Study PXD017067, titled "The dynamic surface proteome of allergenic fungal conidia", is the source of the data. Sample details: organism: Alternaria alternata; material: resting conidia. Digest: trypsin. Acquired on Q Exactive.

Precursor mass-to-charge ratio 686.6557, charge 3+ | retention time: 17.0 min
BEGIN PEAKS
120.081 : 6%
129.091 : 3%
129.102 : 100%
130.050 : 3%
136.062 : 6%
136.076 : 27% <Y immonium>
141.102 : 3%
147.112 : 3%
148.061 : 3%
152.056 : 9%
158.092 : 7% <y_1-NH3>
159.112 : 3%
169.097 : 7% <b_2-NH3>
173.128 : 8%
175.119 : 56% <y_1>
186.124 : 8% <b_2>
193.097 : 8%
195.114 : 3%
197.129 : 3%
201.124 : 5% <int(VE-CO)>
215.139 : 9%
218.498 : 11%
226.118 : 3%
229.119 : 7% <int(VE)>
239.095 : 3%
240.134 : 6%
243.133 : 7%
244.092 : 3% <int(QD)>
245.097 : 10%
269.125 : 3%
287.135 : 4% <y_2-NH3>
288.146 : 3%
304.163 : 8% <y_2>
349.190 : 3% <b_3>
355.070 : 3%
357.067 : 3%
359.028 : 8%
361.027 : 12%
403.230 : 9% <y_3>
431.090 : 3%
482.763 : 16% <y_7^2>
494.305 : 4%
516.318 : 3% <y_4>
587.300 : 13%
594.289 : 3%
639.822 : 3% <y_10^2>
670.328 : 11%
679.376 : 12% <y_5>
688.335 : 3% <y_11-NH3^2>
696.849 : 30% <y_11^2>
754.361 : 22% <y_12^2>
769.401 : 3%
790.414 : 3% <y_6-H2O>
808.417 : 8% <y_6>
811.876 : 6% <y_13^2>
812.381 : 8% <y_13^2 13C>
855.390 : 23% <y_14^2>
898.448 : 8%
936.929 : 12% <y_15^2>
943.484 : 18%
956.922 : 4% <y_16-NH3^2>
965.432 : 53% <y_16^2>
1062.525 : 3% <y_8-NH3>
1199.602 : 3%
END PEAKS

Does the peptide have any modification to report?
None.

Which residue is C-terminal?
It is arginine (R).

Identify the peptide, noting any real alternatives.
1) KGYSDDNAQDREYIVER	0.99

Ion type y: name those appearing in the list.
y1, y2, y3, y4, y5, y6, y7, y10, y11, y12, y13, y14, y15 and y16.

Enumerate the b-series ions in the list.
b2 and b3.

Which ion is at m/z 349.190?
At m/z 349.190: b_3, corresponding to the first 3 residues (KGY), charge 1+.